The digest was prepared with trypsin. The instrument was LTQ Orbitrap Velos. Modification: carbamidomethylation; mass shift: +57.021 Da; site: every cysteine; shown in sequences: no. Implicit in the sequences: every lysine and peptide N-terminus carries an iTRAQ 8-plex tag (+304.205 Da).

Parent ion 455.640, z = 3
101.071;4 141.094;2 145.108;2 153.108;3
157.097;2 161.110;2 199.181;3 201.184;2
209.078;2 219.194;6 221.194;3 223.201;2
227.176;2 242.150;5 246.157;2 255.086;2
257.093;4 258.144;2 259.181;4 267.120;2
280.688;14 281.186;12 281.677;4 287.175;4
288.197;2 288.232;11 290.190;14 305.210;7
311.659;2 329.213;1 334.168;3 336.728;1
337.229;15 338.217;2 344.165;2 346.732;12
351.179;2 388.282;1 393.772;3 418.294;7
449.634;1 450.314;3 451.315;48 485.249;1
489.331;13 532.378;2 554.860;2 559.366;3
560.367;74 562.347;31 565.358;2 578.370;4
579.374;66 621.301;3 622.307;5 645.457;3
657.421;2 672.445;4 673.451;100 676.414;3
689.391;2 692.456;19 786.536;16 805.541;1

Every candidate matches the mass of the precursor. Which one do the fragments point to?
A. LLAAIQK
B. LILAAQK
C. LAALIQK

It's C: LAALIQK. Matches among the b and y ions: 8 for A, 5 for B and 11 for C.

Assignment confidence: 0.99
Peak assignments:
  451.32 y1
  579.37 y2
  290.19 y2++
  692.46 y3
  346.73 y3++
  805.54 y4
  418.29 b1
  489.33 b2
  560.37 b3
  673.45 b4
  786.54 b5
  562.35 y2-NH3
  281.68 y2-NH3++
  338.22 y3-NH3++
  532.38 a3
  645.46 a4
  449.63 precursor-H2O+++
  199.18 LI-CO internal
  227.18 LI internal
  242.15 IQ internal
  101.07 immonium Q
  305.21 intact tag